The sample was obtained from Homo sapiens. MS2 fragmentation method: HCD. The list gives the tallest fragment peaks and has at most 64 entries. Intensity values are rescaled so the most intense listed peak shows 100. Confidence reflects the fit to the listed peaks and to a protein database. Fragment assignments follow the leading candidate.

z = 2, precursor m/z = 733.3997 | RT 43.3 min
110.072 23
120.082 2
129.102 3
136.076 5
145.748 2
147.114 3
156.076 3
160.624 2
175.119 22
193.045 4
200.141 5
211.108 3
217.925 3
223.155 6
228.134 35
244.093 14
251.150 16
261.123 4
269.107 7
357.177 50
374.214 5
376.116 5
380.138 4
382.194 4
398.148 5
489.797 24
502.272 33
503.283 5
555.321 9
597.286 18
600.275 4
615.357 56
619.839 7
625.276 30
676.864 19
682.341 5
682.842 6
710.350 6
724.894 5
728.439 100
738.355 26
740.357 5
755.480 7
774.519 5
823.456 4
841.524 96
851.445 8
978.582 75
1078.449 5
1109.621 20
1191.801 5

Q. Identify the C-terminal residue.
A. R, arginine.

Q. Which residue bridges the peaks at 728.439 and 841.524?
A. gap=113.085; residue=leucine or isoleucine (L/I); residue mass=113.084

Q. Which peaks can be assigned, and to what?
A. 110.07 is imm(H), 175.12 is y1, 200.14 is a2, 211.11 is b2-NH3, 223.16 is internal-HL-CO, 228.13 is b2, 244.09 is internal-NE, 251.15 is internal-HL, 269.11 is internal-MH, 357.18 is b3, 374.21 is y3, 380.14 is internal-EMH-H2O, 382.19 is internal-MHL, 398.15 is internal-EMH, 489.80 is y8^2, 502.27 is y4, 555.32 is y9^2, 615.36 is y5, 619.84 is y10^2, 625.28 is b5, 676.86 is y11^2, 724.89 is p-NH3^2, 728.44 is y6, 738.36 is b6, 841.52 is y7, 851.45 is b7, 978.58 is y8, 1109.62 is y9

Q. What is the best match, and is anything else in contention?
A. INEMHLLIQQAR (confidence 0.99)

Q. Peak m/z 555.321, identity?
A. The signal at m/z 555.321 is annotated y9^2: the last 9 residues (MHLLIQQAR), charge 2+.